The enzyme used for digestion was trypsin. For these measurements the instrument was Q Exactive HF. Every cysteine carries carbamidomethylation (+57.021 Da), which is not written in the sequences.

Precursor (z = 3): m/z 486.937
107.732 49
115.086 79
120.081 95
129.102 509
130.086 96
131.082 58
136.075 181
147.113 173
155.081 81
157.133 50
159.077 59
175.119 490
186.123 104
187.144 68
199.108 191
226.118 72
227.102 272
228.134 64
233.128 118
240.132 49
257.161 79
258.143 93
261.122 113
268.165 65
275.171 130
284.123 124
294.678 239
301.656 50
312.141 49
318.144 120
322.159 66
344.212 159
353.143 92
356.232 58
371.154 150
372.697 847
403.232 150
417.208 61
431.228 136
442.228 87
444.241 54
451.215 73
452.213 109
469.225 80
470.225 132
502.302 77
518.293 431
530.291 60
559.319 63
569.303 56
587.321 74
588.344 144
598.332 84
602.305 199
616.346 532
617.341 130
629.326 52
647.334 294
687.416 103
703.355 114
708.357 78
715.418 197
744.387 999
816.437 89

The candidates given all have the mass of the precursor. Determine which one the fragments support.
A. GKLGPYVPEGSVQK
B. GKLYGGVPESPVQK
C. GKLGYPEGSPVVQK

Result: A, GKLGPYVPEGSVQK.

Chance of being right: 99%
Annotation: 744.387 y7 | 372.697 y7^2 | 616.346 b6 | 129.102 y1-18 | 518.293 y5 | 647.334 y6 | 227.102 internal PE | 715.418 b7 | 199.108 internal PE-28 | 136.075 immonium Y | 147.113 y1 | 371.154 internal PEGS | 431.228 internal LGPY | 470.225 internal PEGSV | 275.171 y2 | 284.123 internal PEG | 318.144 internal GPY | 233.128 internal PY-28 | 261.122 internal PY | 186.123 b2 | 687.416 a7 | 130.086 y1-17 | 258.143 y2-17 | 598.332 b6-18 | 155.081 internal GP | 257.161 y2-18 | 268.165 internal LGP | 228.134 internal VQ | 356.232 b4 | 444.241 y4-17 | 629.326 y6-18